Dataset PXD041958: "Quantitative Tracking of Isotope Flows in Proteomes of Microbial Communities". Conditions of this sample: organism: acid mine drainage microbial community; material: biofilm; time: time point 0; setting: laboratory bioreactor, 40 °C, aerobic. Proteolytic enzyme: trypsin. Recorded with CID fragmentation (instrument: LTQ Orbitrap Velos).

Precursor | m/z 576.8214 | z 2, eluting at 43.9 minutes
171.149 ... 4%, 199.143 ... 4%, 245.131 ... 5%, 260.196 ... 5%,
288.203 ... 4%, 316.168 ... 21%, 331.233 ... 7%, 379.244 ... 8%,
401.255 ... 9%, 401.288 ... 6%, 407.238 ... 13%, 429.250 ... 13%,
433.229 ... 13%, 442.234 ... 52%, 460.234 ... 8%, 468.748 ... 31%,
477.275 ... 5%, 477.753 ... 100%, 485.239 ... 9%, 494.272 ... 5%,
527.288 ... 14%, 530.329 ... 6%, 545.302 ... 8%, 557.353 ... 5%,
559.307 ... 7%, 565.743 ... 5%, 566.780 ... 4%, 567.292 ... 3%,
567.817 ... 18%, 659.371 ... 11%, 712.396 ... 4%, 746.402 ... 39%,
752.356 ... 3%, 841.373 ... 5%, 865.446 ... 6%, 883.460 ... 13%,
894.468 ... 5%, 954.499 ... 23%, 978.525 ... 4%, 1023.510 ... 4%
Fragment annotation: {"288.203": "y2 +LR", "401.288": "y3 +L", "530.329": "y4 +Q(+0.98)", "659.371": "y5 +Q(+0.98)", "746.402": "y6 +S", "883.460": "y7 +H", "442.234": "y7 2+", "954.499": "y8 +A", "477.753": "y8 2+", "527.288": "y9 2+ +V", "199.143": "b2 +VV", "407.238": "b4 +AH", "494.272": "b5 +S", "752.356": "b7 +Q(+0.98)Q(+0.98)", "865.446": "b8 +L", "978.525": "b9 +L", "468.748": "y8-H2O 2+", "171.149": "a2", "379.244": "a4", "567.817": "precursor-H2O 2+"}
Proposed peptides: {"VVAHSQ(+0.98)Q(+0.98)LLR": "99%"}
PTMs: deamidation on Q6 and deamidation on Q7; Monoisotopic mass: 1151.6299 Da; Matched intensity: 71%; Backbone bonds with an ion: 9 of 9